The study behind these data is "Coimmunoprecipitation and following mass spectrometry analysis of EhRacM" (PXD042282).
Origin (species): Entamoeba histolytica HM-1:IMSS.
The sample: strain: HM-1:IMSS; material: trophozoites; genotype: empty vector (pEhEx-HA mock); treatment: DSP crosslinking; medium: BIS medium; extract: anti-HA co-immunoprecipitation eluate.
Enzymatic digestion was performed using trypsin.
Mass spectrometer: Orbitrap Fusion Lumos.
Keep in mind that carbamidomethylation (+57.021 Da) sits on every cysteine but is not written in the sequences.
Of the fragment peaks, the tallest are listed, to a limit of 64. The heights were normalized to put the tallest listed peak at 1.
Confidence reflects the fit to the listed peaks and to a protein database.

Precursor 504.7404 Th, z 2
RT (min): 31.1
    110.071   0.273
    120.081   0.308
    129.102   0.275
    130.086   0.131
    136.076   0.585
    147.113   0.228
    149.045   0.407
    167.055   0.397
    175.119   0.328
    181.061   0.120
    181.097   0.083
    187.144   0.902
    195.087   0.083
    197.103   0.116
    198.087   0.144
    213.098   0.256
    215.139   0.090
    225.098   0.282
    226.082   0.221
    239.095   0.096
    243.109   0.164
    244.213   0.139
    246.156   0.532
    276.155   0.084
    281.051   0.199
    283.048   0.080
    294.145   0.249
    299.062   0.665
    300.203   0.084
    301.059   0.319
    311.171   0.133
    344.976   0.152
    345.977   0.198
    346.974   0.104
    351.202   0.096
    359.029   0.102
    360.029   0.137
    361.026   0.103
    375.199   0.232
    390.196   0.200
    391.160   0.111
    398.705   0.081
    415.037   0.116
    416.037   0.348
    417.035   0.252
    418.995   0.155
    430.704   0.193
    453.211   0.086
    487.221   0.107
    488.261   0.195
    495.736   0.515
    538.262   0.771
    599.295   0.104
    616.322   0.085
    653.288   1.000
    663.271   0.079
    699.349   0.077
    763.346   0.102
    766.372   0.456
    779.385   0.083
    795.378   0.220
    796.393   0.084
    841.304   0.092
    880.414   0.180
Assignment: QNIDYEAR, near certain, 99%
Modified residues: none | Theoretical neutral mass: 1007.4672 Da | Precursor mass error: -1.0 ppm | Stretches of unproven order: none
Peak assignments: 175.119 y1 | 246.156 y2 | 375.199 y3 | 538.262 y4 | 653.288 y5 | 766.372 y6 | 880.414 y7 | 243.109 b2 | 225.098 b2-H2O | 226.082 b2-NH3 | 453.211 b4-H2O | 495.736 prec-H2O^2+ | 136.076 immonium Y